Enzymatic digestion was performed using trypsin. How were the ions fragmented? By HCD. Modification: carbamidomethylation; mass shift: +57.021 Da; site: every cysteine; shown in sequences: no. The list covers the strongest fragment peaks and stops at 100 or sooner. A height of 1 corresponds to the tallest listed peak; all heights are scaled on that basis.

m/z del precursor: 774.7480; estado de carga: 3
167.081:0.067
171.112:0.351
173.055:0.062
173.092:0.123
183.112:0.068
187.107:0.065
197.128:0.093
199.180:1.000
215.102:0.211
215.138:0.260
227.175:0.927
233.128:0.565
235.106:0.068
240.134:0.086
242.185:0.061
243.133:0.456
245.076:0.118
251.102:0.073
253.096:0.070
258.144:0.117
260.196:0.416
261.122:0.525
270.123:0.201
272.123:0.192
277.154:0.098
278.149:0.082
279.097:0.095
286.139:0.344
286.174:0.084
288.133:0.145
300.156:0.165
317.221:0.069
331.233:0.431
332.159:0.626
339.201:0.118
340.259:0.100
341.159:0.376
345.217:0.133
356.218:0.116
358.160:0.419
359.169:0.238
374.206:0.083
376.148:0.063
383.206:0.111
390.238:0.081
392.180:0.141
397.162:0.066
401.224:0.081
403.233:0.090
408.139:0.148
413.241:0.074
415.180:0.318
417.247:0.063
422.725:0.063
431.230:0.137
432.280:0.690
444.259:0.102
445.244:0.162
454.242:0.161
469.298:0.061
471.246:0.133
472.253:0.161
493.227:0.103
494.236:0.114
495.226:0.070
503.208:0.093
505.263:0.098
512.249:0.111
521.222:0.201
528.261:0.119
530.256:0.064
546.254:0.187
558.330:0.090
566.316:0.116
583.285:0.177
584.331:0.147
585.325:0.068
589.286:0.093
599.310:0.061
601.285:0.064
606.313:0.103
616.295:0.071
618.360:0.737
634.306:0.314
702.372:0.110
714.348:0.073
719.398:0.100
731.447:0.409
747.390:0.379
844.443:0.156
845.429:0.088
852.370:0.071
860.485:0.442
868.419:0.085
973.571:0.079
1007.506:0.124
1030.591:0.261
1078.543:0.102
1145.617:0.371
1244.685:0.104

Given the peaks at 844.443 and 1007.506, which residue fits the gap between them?
They sit 163.063 apart, and that matches tyrosine (Y) (residue mass 163.063).

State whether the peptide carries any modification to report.
No modification to report.

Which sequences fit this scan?
LLIEDYPYAVDGLEIWTAIK
Conf.: almost certain

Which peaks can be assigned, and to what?
y2+ = 260.196, y3+ = 331.233, y4+ = 432.280, y5+ = 618.360, y6+ = 731.447, y7+ = 860.485, y8+ = 973.571, y9+ = 1030.591, y10+ = 1145.617, y11+ = 1244.685, b2+ = 227.175, b3+ = 340.259, b4+ = 469.298, b5+ = 584.331, b6+ = 747.390, b7+ = 844.443, b8+ = 1007.506, b9+ = 1078.543, y2-H2O+ = 242.185, b5-H2O+ = 566.316, a2+ = 199.180, a6+ = 719.398, int VDG = 272.123, int AVD = 286.139, int TAI = 286.174, int GLE = 300.156, int PYA = 332.159, int WTA-H2O = 341.159, int LIE = 356.218, int IED = 358.160, int WTA = 359.169, int DYP = 376.148, int EDY = 408.139, int GLEI = 413.241, int DGLE = 415.180, int PYAV = 431.230, int LIED = 471.246, int IWTA = 472.253, int YPYA = 495.226, int IEDY = 521.222, int EIWT = 530.256, int PYAVD = 546.254

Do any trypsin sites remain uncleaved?
Count: 0.

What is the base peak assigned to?
Ion: a2+. m/z: 199.180. Corresponds to the first 2 residues (LL), charge 1+, minus CO.

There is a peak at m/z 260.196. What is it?
The ion at m/z 260.196 is y2+, corresponding to the last 2 residues (IK), charge 1+.